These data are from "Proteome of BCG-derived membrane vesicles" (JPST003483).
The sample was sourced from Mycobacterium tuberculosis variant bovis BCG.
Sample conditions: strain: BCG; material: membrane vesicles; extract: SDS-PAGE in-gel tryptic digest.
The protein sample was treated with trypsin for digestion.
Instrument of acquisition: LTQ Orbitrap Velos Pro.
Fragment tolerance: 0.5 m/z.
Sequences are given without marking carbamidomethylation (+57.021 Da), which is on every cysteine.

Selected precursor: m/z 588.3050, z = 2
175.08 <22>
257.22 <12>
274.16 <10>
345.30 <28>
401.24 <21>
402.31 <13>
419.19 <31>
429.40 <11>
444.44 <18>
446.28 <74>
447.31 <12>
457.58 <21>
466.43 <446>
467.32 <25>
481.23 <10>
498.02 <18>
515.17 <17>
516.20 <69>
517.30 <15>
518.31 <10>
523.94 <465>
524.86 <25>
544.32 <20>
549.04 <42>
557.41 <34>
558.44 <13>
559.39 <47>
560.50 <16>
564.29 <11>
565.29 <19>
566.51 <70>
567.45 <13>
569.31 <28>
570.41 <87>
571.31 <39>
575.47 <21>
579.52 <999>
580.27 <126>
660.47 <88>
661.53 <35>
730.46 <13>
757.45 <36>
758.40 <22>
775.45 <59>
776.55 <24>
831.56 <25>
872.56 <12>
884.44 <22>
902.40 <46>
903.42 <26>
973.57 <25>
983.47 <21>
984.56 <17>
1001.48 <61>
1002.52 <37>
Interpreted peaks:
y1 175.08
y2 274.16
y3 345.30
b3 401.24
y4 446.28
y4 isotope 447.31
y8 2+ 466.43
b4 516.20
b4 isotope 517.30
y9 2+ 523.94
y5 559.39
y5 isotope 560.50
p-H2O 2+ 579.52
y6 660.47
y6 isotope 661.53
y7-H2O 757.45
y7 775.45
y7 isotope 776.55
b8-H2O 884.44
b8 902.40
b8 isotope 903.42
a9 973.57
b9-H2O 983.47
b9 1001.48
b9 isotope 1002.52
Candidates:
1. EDRDTITAVR, 0.99
Theoretical neutral mass: 1174.5942 Da; Precursor mass error: +1.0 ppm; Matched intensity: 77%; Cleavages seen: 9 of 9; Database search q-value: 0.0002; Precursor neutral mass: 1174.595 Da; Order not shown by the fragments: none